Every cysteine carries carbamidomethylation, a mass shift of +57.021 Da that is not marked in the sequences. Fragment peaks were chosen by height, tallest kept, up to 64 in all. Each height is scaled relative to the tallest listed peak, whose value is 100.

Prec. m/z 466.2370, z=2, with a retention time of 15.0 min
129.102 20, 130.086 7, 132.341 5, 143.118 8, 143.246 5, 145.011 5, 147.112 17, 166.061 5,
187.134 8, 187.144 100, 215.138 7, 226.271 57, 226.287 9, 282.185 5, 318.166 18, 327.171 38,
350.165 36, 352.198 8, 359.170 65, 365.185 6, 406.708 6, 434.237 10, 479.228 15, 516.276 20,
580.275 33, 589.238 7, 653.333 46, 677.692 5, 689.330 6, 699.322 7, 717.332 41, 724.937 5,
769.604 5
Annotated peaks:
147.112,y1 +K
365.185,y3 +M(+15.99)A
479.228,y4 +N
580.275,y5 +T
717.332,y6 +H
359.170,y6++
215.138,b2 +TI
352.198,b3 +H
129.102,y1-H2O
130.086,y1-NH3
516.276,y5-CH4SO
653.333,y6-CH4SO
699.322,y6-H2O
327.171,y6-CH4SO++
350.165,y6-H2O++
406.708,y7-H2O++
187.144,a2
434.237,p-CH4SO++
Best hit: TIHTNM(+15.99)AK
Confidence: high
Modified residues: oxidation on M6
Formula: C38H66N12O13S
Calculated monoisotopic mass: 930.4593 Da
Precursor mass error: +0.2 ppm
Intensity explained: 76%
Cleavages seen: 5 of 7
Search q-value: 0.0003
Observed mass: 930.459 Da
Order not fixed by the main ion series: T1-I2, M6-A7

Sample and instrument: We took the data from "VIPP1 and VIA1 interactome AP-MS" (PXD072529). The study's record names Synechocystis sp. PCC 6803 and Chlamydomonas reinhardtii. The peptides result from digestion with trypsin. Fragment ions were generated by HCD.